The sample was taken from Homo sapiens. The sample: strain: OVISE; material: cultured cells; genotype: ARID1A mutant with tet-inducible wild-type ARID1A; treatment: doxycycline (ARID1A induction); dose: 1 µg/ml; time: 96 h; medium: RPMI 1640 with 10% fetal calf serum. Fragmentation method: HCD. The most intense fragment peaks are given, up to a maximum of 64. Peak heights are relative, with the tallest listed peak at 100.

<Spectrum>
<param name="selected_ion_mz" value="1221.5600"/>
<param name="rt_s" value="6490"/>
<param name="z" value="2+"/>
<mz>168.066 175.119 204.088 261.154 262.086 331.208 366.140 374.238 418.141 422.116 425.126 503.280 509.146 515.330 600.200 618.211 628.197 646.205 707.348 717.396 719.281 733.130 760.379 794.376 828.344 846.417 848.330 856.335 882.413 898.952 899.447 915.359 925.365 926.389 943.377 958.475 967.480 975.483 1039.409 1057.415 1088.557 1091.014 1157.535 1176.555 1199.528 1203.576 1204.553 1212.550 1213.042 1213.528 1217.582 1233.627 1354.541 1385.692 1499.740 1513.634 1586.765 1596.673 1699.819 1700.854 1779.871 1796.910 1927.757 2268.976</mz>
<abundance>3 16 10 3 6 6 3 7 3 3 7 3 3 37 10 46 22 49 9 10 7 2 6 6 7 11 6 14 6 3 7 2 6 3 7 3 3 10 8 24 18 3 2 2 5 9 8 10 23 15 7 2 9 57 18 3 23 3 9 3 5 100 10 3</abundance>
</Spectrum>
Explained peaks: y1 = 175.119 | y3 = 331.208 | y5 = 515.330 | y7 = 717.396 | y8 = 846.417 | y9 = 975.483 | y10 = 1088.557 | y11 = 1217.582 | y13 = 1385.692 | y14 = 1499.740 | y15 = 1586.765 | y16 = 1699.819 | y17 = 1796.910 | y17^2+ = 898.952 | y18^2+ = 967.480 | y20^2+ = 1091.014 | b2 = 262.086 | b3 = 422.116 | b4 = 509.146 | b5 = 646.205 | b7 = 856.335 | b8 = 943.377 | b9 = 1057.415 | b12 = 1354.541 | b14 = 1596.673 | b17 = 1927.757 | y17-NH3 = 1779.871 | y18-H2O^2+ = 958.475 | b5-H2O = 628.197 | b8-H2O = 925.365 | b9-H2O = 1039.409 | a5 = 618.211 | a7 = 828.344 | parent-H2O^2+ = 1212.550 | parent-NH3^2+ = 1213.042
Suggested sequence: TC(+57.02)C(+57.02)SHPLSNPAELEESDALGVR
Est. probability: 99%
Lower-ranked matches: none in contention
Molecular formula: C99H160N30O38S2 | Mass error: +4.2 ppm | Matched intensity: 79% | Bonds covered: 16 of 21 | Protein match: Isopentenyl-diphosphate Delta-isomerase 1 (IDI1, Q13907) | Taxon: Homo sapiens | Precursor neutral mass: 2441.105 Da | Stretches of unproven order: T1-C2, P10-A11, S16-D17, A18-L19, G20-V21